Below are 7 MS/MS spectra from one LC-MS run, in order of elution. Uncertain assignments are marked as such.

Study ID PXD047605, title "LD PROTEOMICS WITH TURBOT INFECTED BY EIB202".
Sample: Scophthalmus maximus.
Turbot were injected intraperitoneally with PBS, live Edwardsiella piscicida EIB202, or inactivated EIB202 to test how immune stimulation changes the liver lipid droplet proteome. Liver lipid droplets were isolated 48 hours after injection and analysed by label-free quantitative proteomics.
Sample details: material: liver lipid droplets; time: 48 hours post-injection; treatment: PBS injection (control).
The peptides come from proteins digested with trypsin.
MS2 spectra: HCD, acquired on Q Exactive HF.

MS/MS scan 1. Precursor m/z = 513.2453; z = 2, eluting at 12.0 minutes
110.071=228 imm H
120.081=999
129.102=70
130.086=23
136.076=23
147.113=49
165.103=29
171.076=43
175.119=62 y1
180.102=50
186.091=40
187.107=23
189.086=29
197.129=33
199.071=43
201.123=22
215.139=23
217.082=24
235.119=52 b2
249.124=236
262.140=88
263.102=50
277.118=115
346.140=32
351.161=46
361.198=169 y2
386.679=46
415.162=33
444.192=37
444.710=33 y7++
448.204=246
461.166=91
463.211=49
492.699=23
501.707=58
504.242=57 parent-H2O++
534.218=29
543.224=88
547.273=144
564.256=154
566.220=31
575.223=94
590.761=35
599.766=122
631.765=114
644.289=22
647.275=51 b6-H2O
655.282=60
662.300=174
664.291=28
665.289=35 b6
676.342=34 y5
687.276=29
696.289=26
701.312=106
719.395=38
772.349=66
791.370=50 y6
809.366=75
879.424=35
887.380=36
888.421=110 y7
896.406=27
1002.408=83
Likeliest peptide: HPDSIDWR [medium, 75%]

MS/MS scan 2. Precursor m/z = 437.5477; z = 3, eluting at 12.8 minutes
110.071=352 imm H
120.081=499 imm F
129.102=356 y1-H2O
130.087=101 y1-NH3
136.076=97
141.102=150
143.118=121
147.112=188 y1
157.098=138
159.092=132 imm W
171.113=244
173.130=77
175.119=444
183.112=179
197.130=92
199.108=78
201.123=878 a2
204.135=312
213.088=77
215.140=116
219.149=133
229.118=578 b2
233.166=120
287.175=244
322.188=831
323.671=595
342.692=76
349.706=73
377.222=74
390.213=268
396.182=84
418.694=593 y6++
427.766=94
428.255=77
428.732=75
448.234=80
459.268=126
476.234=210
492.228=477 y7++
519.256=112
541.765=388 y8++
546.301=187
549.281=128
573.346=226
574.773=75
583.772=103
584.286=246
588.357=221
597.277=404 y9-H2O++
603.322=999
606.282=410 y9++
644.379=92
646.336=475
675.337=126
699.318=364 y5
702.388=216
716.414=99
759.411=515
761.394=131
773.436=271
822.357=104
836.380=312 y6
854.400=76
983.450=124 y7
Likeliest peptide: VEVFHDGH[+57.0215]WK [low, 45%]

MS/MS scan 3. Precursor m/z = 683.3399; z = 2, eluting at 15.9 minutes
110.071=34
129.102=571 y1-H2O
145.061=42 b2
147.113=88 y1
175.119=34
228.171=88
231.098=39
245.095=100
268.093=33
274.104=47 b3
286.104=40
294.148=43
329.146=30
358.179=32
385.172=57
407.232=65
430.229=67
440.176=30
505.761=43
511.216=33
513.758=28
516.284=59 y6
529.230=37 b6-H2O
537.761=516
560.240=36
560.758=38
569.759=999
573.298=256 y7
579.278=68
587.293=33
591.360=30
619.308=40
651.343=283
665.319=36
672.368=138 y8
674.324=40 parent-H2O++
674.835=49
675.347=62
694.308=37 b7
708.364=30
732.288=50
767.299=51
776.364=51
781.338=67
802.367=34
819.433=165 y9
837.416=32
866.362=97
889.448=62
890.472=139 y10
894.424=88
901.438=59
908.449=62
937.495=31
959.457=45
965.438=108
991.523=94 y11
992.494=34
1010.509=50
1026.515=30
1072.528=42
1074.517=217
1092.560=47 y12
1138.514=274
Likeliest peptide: SGETTAFVGPSGAGK [high, 99%]

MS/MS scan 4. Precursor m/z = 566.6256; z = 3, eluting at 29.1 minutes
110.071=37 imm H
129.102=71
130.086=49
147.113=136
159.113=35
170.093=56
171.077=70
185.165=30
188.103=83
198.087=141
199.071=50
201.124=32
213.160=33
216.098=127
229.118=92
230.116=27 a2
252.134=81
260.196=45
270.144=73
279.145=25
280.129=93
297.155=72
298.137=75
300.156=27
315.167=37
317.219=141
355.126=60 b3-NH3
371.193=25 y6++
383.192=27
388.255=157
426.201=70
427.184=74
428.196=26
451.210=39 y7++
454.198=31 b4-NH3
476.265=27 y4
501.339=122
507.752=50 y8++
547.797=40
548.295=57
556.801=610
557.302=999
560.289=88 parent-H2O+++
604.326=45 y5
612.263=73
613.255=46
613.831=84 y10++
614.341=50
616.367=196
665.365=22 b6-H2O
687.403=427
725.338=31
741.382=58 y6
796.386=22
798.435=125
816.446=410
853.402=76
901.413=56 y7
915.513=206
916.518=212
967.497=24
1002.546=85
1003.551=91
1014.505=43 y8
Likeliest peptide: QENVLVIC[+57.0215]HQAVMR isolated at M+1 [fairly high, 85%]

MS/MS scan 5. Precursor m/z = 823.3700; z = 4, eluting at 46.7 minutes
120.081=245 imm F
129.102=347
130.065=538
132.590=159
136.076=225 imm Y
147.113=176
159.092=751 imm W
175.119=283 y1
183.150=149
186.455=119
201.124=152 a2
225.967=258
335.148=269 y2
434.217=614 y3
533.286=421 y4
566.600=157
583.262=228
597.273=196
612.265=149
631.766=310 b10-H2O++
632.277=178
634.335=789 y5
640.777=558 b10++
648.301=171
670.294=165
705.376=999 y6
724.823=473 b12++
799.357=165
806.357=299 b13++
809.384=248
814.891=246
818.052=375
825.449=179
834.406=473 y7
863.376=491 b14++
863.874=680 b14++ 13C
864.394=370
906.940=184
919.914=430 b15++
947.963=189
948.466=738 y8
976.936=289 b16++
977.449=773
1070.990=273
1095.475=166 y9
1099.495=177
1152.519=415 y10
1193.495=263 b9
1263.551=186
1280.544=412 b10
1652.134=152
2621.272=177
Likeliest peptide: VEFH[+57.0215]HGDQWSPAYNLNWGM[+15.9949]NEATVVC[+57.0215]R [very low, 20%] or VEFHH[+57.0215]GDQWSPAYNLNWGM[+15.9949]NEATVVC[+57.0215]R [very low, 20%] or [+57.0215]-VEFHHGDQWSPAYNLNWGM[+15.9949]NEATVVC[+57.0215]R [very low, 15%]
Same sequence; the site is what is uncertain.

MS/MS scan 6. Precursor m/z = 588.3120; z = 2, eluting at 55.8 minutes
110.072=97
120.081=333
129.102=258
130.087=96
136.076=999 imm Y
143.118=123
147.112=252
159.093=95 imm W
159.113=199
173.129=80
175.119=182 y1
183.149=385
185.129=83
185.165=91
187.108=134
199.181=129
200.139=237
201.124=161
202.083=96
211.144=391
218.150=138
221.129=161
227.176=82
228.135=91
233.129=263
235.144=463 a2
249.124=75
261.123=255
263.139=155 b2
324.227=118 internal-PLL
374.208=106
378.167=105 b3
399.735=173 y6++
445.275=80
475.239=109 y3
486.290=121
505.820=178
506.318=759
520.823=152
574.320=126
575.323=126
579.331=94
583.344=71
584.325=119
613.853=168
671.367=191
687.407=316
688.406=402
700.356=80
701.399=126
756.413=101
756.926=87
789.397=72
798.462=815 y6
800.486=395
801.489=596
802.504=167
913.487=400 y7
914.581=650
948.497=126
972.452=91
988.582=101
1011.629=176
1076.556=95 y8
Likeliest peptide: VYDPLLNWR [high, 98%]

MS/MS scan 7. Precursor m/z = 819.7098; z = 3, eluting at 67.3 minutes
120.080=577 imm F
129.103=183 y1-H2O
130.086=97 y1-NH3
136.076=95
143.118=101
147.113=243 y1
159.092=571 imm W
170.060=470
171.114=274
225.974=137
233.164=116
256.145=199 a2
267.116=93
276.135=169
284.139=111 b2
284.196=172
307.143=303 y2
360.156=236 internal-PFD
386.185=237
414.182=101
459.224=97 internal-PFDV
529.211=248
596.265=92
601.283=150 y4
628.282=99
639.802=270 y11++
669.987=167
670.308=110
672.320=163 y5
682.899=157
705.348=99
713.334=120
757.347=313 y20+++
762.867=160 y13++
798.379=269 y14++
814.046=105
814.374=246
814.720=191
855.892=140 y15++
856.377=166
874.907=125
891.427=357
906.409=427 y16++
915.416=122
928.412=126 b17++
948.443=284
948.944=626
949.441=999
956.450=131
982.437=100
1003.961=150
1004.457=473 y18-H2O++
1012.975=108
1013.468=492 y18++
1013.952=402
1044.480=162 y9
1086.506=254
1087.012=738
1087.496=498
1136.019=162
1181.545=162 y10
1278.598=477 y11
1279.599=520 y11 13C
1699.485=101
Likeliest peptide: WPFDVTDAM[+15.9949]VPHGESVAFFC[+57.0215]K isolated at M+1 [high, 99%]